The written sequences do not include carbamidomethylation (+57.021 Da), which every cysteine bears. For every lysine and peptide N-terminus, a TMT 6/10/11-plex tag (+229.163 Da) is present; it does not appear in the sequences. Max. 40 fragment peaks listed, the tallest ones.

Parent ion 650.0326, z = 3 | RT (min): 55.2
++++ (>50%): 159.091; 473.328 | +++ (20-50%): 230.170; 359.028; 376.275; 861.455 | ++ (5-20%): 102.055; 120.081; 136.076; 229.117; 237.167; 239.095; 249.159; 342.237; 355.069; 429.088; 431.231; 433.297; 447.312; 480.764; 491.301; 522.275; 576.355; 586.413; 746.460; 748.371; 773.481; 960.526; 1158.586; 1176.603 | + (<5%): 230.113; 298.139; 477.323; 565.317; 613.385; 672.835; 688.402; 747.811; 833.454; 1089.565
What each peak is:
- 102.06: immonium E
- 136.08: immonium Y
- 159.09: immonium W
- 229.12: int. VE
- 230.17: intact tag
- 237.17: y2^2
- 376.28: y1
- 473.33: y2
- 522.28: b2
- 586.41: y3
- 748.37: b4
- 833.45: a5
- 861.46: b5
- 960.53: b6
- 1089.57: b7
- 1158.59: b8-18
- 1176.60: b8
Assignment: EYPELVESWLPK
Certainty: very high, 99%
Modifications: only the fixed ones
Bond coverage: 9 of 11
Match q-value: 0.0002
Order taken from the database: E1-Y2, P3-E4

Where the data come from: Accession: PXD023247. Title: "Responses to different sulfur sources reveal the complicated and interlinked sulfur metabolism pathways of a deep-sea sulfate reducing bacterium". The sample is from Oceanidesulfovibrio marinus. Sample conditions: run type: fraction series; strain: CS1; material: cells. The proteins were cleaved with trypsin. The mass spectrometer used was Q Exactive Plus, with HCD as the fragmentation method.